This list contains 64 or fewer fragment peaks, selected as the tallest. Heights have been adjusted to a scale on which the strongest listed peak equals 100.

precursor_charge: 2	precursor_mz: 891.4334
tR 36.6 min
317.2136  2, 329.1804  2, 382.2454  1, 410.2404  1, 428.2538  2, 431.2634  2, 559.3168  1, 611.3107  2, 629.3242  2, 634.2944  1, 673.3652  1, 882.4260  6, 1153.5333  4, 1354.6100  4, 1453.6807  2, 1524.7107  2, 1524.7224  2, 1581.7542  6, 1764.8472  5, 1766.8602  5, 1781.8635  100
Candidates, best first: {"TVGAVSNPDHMNQNLGK": "firm"}
Modifications: none | Formula: C73H120N24O26S | Mass error: -0.2 ppm | Backbone bonds with an ion: 10 of 16 | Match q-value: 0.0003 | From protein: Large ribosomal subunit protein uL2 (rplB, B8H4D7) | Cleavage: one end was not made by the enzyme | Order taken from the database: T1-V2, P8-M11, L15-K17
What each peak is: [(317.2136, "y3"), (329.1804, "b4"), (410.2404, "b5-H2O"), (428.2538, "b5"), (431.2634, "y4"), (559.3168, "y5"), (611.3107, "b7-H2O"), (629.3242, "b7"), (634.2944, "y11++"), (673.3652, "y6"), (882.4260, "precursor-H2O++"), (1153.5333, "y10"), (1354.6100, "y12"), (1453.6807, "y13"), (1524.7224, "y14"), (1581.7542, "y15"), (1781.8635, "precursor")]

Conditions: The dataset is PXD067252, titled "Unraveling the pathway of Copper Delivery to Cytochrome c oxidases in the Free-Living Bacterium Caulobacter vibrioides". The sample was obtained from Caulobacter vibrioides NA1000. Experimental condition: strain: NA1000; material: whole cells. Digest: trypsin. Instrument | timsTOF Pro.